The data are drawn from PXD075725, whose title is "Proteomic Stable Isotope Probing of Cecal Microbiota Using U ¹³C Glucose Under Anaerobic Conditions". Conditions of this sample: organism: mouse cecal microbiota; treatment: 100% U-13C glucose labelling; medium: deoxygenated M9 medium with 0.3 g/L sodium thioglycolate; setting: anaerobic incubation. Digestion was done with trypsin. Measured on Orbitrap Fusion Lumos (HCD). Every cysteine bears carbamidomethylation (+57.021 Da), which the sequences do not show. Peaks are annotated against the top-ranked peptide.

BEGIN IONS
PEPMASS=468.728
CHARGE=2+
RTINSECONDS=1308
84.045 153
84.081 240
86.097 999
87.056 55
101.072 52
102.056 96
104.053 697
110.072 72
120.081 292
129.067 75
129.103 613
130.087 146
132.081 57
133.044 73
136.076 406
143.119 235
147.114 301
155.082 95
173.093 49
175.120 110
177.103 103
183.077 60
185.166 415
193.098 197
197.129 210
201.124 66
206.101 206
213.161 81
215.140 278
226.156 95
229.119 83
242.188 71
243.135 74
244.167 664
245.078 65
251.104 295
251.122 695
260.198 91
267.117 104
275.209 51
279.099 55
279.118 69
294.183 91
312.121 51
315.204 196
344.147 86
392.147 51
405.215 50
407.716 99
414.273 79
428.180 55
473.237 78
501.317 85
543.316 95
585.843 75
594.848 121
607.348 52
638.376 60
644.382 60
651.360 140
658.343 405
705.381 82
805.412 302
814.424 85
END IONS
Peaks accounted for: {"y1 +K": 147.114, "y2 +P": 244.167, "y3 +A": 315.204, "y4 +V": 414.273, "y5 +E": 543.316, "y6 +D": 658.343, "y7 +F": 805.412, "b2 +MF": 279.118, "y1-H2O": 129.103, "y1-NH3": 130.087, "y2-H2O": 226.156, "a2": 251.122, "DEV internal": 344.147, "FDE internal": 392.147, "Imm-E-H2O": 84.045, "Imm-K-NH3": 84.081, "Imm-E": 102.056, "Imm-M": 104.053, "Imm-F": 120.081}
Candidates, best first:
1. MFDEVAPK [99%]
Theoretical neutral mass: 935.4423 Da; Bond coverage: 7 of 7; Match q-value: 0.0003